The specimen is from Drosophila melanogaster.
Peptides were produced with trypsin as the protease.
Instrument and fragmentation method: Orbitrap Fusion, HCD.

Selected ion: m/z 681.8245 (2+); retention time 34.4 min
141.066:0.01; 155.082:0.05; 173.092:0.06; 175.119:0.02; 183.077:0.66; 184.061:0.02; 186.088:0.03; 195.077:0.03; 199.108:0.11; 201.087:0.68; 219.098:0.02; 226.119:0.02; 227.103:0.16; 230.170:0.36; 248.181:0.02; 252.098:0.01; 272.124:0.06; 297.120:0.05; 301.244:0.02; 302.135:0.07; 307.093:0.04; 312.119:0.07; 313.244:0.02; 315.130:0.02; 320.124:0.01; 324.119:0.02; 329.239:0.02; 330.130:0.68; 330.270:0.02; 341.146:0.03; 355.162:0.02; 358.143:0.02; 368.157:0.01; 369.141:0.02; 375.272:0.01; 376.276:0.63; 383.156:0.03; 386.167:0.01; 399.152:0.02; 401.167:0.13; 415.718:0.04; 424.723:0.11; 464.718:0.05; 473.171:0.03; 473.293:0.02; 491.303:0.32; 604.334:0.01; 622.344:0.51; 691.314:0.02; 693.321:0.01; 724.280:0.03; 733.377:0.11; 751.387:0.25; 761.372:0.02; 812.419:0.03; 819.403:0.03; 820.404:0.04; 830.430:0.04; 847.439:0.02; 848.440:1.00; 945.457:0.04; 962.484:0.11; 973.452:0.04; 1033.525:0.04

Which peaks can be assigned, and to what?
y1 +K[TMT6plex] = 376.28, y2 +D = 491.30, y3 +M = 622.34, y4 +E = 751.39, y5 +P = 848.44, y5^2 = 424.72, y6 +N = 962.48, y7 +A = 1033.53, b2 +[Acetyl]-SA = 201.09, b3 +E = 330.13, b4 +A = 401.17, y2-18 = 473.29, y3-18 = 604.33, y4-18 = 733.38, y5-18 = 830.43, y5-18^2 = 415.72, y6-17 = 945.46, b2-18 = 183.08, b3-18 = 312.12, b4-18 = 383.16, b7-17 = 724.28, a2 = 173.09, a3 = 302.14, int(AN) = 186.09, int(PE-28) = 199.11, int(PE) = 227.10, int(AEA) = 272.12, int(EAN-18) = 297.12, int(EAN) = 315.13, int(NPE) = 341.15, int(PEM) = 358.14, int(AEAN) = 386.17, int(PEMD) = 473.17, cleaved tag = 230.17

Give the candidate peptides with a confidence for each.
[Acetyl]-SAEANPEMDK[TMT6plex]
Probability correct: 99%

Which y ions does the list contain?
y1, y2, y3, y4, y5, y6 and y7.

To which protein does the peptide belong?
Sulfhydryl oxidase (Alr, C0PVB3), residues 75 to 84.

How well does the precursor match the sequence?
The calculated value is m/z 681.8241, and the resulting error is +0.6 ppm.

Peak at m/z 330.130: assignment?
For m/z 330.130, the assignment is b3: the first 3 residues (SAE), charge 1+.